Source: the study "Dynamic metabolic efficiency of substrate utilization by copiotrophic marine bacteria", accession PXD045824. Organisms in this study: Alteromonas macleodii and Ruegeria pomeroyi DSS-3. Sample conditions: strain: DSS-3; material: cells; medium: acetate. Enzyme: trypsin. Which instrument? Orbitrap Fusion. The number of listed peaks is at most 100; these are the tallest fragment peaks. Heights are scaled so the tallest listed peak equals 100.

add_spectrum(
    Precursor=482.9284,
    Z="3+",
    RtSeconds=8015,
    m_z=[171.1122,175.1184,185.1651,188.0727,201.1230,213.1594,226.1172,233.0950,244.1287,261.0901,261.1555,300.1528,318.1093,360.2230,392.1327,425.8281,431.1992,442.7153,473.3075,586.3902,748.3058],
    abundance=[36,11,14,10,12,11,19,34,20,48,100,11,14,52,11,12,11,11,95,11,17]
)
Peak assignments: 261.1555 = y2 +NK, 360.2230 = y3 +V, 473.3075 = y4 +L, 586.3902 = y5 +I, 171.1122 = b2 +GI, 431.1992 = b4 +ME, 748.3058 = b7 +MAD, 244.1287 = y2-17, 185.1651 = int(LV-28), 213.1594 = int(LV), 233.0950 = int(ME-28), 261.0901 = int(ME), 300.1528 = int(ADL), 318.1093 = int(MAD), 392.1327 = int(MEM)
Potential peptides:
1) GIMEMADLILVNK - 99%
PTMs: none
Elemental formula: C63H111N15O19S2
Share of listed intensity explained: 87%
Bond coverage: 7 of 12
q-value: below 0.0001
Protein: LAO/AO transport system ATPase (SPO0973, Q5LUT0)
Neutral mass: 1445.763 Da
Order not shown by the fragments: G1-I2, M3-E4, M5-D7, N12-K13